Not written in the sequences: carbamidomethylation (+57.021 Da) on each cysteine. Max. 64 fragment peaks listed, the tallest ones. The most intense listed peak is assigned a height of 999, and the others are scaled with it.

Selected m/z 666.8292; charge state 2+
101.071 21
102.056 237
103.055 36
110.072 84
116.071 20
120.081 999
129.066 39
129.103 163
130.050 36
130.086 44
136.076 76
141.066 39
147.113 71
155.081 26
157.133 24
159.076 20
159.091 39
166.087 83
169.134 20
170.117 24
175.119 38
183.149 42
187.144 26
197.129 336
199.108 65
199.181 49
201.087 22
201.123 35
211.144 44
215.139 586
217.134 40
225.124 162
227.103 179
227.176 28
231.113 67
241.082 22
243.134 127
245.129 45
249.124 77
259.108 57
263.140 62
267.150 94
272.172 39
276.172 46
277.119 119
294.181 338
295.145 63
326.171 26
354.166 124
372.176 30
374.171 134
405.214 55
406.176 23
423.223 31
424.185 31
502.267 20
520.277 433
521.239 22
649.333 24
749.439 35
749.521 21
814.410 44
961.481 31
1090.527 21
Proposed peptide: ELEFFFPEFK
P(correct): 99%
Chemical formula: C68H89N11O17; Monoisotopic mass: 1331.6438 Da; Precursor error: +0.0 ppm; Intensity explained: 75%; Bonds covered: 7 of 9; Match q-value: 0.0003; Observed mass: 1331.644 Da; Residues the ladder does not order: E1-L2
Matched peaks: 147.11 = y1, 294.18 = y2, 423.22 = y3, 520.28 = y4, 814.41 = y6, 961.48 = y7, 1090.53 = y8, 243.13 = b2, 372.18 = b3, 129.10 = y1-H2O, 130.09 = y1-NH3, 276.17 = y2-H2O, 405.21 = y3-H2O, 502.27 = y4-H2O, 649.33 = y5-H2O, 225.12 = b2-H2O, 354.17 = b3-H2O, 102.06 = a1, 215.14 = a2, 199.11 = int(PE-CO), 217.13 = int(FP-CO), 227.10 = int(PE), 245.13 = int(FP), 249.12 = int(EF-CO), 259.11 = int(EF-H2O), 267.15 = int(FF-CO), 277.12 = int(EF), 295.15 = int(FF), 374.17 = int(FPE), 406.18 = int(EFF-H2O), 424.19 = int(EFF), 521.24 = int(FFPE), 120.08 = immonium F

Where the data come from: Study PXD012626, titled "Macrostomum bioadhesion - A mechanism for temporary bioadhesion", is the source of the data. Sample from Macrostomum lignano. Sample conditions: strain: DV1. Proteins were digested with trypsin. For these measurements the instrument was Q Exactive and fragmentation was done by HCD.